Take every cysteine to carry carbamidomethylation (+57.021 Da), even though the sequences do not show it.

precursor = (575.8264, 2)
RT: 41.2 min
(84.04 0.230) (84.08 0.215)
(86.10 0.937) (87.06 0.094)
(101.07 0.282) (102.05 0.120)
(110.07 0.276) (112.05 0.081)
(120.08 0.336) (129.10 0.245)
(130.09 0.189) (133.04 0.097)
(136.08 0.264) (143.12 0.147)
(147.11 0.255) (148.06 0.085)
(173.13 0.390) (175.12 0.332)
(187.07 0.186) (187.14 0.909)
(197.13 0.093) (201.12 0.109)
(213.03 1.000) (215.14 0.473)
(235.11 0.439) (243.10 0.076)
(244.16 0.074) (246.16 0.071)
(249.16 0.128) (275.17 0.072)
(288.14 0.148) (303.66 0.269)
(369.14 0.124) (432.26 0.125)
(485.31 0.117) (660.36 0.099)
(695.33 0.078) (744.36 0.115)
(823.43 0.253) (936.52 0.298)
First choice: TIIYLDREK
Probability: 0.99
Chemical formula: C52H87N13O16 | Monoisotopic mass: 1149.6394 Da | Backbone bonds with an ion: 5 of 8 | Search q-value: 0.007 | Protein's organism: Homo sapiens | Neutral mass: 1149.638 Da | Residues the ladder does not order: T1-I2, L5-D6, R7-E8
Annotation: imm(E-H2O) at 84.04; imm(K-NH3) at 84.08; imm(L/I) at 86.10; imm(E) at 102.05; y1-H2O at 129.10; y1-NH3 at 130.09; imm(Y) at 136.08; y1 at 147.11; a2 at 187.14; b2-H2O at 197.13; b2 at 215.14; y3 at 432.26; y5 at 660.36; y6 at 823.43; y7 at 936.52

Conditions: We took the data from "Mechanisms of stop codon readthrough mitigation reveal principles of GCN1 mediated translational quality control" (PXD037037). The study's record names Caenorhabditis elegans and Homo sapiens. Cleaved with trypsin. Instrument: Q Exactive HF (fragmentation by HCD).